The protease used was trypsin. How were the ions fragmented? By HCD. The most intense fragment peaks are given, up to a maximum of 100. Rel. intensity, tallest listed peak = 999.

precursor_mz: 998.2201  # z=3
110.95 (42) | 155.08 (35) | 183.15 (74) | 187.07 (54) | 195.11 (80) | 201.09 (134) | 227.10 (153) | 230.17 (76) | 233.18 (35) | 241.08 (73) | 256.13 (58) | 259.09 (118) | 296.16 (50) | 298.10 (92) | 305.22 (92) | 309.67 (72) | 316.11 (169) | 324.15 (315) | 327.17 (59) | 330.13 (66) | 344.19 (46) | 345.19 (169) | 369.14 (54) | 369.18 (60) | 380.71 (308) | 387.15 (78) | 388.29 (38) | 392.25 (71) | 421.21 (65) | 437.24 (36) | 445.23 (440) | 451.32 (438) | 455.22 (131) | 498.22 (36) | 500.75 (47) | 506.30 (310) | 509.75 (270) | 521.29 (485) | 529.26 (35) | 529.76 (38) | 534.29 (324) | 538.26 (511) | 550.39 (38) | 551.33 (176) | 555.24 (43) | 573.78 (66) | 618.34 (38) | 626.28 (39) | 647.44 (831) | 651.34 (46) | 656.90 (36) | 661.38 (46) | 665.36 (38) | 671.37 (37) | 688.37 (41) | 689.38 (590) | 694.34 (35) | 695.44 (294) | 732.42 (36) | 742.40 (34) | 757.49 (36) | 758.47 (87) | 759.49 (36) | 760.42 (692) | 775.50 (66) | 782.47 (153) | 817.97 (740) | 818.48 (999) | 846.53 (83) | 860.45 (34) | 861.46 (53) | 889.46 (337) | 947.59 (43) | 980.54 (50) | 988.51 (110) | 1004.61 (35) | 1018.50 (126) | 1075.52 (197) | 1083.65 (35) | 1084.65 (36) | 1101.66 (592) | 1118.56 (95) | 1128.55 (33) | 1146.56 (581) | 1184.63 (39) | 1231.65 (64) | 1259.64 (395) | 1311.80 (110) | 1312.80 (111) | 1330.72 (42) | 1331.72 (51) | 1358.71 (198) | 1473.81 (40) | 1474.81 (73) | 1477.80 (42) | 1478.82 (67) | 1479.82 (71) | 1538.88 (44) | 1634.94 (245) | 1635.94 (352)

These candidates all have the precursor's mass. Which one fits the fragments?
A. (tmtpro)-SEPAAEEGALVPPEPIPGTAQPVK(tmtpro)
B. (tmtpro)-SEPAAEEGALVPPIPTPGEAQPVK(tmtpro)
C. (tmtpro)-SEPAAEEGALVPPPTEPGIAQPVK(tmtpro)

The answer is A. How many b and y ions match? 23 for A, 18 for B and 18 for C.

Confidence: 0.99
Fragment ions:
- 451.32: y1+
- 550.39: y2+
- 647.44: y3+
- 775.50: y4+
- 846.53: y5+
- 947.59: y6+
- 1004.61: y7+
- 1101.66: y8+
- 551.33: y8++
- 1311.80: y10+
- 1634.94: y13+
- 817.97: y13++
- 392.25: b1+
- 521.29: b2+
- 618.34: b3+
- 689.38: b4+
- 760.42: b5+
- 889.46: b6+
- 1018.50: b7+
- 1075.52: b8+
- 1146.56: b9+
- 1259.64: b10+
- 1358.71: b11+
- 757.49: y4-H2O+
- 758.47: y4-NH3+
- 1083.65: y8-H2O+
- 671.37: b4-H2O+
- 742.40: b5-H2O+
- 1128.55: b9-H2O+
- 661.38: a4+
- 732.42: a5+
- 861.46: a6+
- 1118.56: a9+
- 1231.65: a10+
- 1330.72: a11+
- 155.08: internal-PG
- 187.07: internal-EG
- 195.11: internal-PP
- 201.09: internal-AE
- 227.10: internal-EP
- 241.08: internal-EE-H2O
- 256.13: internal-PGT
- 259.09: internal-EE
- 298.10: internal-EEG-H2O
- 316.11: internal-EEG
- 324.15: internal-PPE
- 327.17: internal-PGTA
- 330.13: internal-AEE
- 369.18: internal-EPAA
- 387.15: internal-AEEG
- 421.21: internal-PPEP
- 455.22: internal-PGTAQ
- 498.22: internal-PAAEE
- 534.29: internal-PPEPI
- 555.24: internal-PAAEEG
- 305.22: cleaved tag
- 818.48: y13++ isotope
- 1084.65: y8-H2O+ isotope
- 1312.80: y10+ isotope
- 1331.72: a11+ isotope
- 1635.94: y13+ isotope